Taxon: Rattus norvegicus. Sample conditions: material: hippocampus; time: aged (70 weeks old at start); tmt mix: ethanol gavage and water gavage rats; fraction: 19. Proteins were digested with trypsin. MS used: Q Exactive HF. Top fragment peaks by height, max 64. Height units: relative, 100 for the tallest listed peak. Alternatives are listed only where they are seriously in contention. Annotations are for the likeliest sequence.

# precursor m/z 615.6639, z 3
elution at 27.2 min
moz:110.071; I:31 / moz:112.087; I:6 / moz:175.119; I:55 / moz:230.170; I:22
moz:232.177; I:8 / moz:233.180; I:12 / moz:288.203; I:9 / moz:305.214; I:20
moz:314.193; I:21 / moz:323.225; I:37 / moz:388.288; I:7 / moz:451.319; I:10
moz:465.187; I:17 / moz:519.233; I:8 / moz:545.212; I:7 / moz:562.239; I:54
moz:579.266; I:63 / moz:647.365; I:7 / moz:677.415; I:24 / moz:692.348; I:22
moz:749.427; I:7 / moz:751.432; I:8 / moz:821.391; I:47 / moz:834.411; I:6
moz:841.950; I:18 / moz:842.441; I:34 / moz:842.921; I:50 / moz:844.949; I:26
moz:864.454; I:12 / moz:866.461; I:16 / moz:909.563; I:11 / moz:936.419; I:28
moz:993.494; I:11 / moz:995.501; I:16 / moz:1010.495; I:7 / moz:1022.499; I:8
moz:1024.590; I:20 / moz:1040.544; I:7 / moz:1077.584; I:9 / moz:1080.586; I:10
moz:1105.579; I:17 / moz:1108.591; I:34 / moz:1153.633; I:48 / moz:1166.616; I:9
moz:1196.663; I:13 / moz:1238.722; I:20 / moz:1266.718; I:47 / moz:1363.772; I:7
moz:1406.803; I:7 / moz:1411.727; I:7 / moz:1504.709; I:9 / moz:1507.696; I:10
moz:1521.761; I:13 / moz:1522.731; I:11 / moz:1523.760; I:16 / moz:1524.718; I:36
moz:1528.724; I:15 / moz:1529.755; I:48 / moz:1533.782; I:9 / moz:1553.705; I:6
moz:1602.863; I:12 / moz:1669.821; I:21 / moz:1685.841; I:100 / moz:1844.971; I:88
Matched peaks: y1 at 175.119; y4 at 579.266; y5 at 692.348; y6 at 821.391; y7 at 936.419; b3 at 909.563; b4 at 1024.590; b5 at 1153.633; b6 at 1266.718; b7 at 1363.772; y2-NH3 at 314.193; y3-NH3 at 465.187; y4-NH3 at 562.239; a6 at 1238.722; parent at 1844.971; Imm-R-NH3 at 112.087; whole tag at 305.214
Potential peptides:
  (+304.21)-GK(+304.21)DDEIPC(+47.98)RR (0.90)
PTMs: a TMTpro tag on the N-terminus, a TMTpro tag on K2 and trioxidation on C8; Elemental formula: C63[13C]14H131N19[15N]4O26S; Matched intensity: 41%; Cleavages seen: 6 of 9; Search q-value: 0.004; Source protein: Disks large-associated protein 1 (Dlgap1, P97836); Residues: 338-347; Taxon: Rattus norvegicus; Measured neutral mass: 1843.970 Da